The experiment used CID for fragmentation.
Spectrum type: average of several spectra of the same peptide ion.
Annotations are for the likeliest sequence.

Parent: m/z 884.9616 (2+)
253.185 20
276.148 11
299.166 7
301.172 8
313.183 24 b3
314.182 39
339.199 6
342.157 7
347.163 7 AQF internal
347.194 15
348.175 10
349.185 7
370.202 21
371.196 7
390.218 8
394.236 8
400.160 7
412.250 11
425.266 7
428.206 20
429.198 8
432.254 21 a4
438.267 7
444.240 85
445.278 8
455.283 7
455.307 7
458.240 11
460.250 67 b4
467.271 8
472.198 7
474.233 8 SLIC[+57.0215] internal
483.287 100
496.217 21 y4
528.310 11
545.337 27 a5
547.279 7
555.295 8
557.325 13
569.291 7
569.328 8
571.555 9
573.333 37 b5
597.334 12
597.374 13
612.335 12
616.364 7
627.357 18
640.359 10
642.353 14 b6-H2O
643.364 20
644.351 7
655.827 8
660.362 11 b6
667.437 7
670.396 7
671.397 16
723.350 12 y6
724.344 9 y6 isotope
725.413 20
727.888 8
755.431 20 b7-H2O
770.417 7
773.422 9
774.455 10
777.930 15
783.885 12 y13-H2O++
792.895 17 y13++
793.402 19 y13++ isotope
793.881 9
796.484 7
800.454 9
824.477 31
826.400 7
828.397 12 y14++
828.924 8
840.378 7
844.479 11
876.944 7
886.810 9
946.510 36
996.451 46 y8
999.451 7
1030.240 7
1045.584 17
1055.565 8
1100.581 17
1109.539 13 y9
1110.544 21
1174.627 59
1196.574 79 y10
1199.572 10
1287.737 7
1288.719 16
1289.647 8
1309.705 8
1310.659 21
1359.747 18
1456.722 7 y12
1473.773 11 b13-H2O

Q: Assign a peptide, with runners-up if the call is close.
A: IAQFISLIC[+57.0215]NISMMK
Assignment confidence: almost certain, 99%
Not ruled out: none

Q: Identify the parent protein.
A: Poly [ADP-ribose] polymerase 2 (PARP2, O50017), residues 308 to 322.

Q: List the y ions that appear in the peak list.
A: y4, y6, y8, y9, y10, y12, y13 and y14.